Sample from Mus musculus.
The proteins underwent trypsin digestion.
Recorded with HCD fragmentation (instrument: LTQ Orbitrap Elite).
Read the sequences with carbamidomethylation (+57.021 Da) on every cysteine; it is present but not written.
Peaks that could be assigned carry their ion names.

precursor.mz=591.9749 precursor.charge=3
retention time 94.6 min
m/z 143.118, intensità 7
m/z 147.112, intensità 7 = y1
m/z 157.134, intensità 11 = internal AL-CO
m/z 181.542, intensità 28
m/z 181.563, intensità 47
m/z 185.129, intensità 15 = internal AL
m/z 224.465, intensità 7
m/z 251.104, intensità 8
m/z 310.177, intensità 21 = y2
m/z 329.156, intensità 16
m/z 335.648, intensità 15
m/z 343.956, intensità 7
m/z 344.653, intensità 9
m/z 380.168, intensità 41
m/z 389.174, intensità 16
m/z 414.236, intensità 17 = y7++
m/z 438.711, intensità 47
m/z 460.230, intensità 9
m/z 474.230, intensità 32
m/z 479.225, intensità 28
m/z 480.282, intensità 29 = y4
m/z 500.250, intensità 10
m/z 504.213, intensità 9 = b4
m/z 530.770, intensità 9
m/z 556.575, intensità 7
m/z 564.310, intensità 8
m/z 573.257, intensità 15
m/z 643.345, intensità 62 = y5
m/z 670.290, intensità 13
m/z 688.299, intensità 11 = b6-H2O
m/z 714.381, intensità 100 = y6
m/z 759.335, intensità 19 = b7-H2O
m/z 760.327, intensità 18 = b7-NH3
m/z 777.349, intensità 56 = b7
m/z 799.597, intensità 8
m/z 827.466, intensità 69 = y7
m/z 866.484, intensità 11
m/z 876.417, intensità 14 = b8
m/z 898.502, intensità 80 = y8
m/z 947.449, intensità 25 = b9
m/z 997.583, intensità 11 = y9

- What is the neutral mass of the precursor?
  1772.903 Da. Working: subtract the proton mass 1.00728 from the m/z, then multiply by 3.

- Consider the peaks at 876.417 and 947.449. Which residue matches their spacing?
  It works out to 71.032, which fits alanine (A) (residue mass 71.037).

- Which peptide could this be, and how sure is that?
  LM[Oxidation]NETTAVALAYGIYK, very high, 99%

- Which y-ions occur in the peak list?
  y1, y2, y4, y5, y6, y7, y8 and y9.

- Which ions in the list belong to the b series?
  b4, b7, b8 and b9.

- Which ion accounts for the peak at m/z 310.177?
  The ion y2 accounts for m/z 310.177: the last 2 residues (YK), charge 1+.

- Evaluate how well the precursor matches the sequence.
  Referenced to the computed m/z of 591.9746, the error is +0.6 ppm.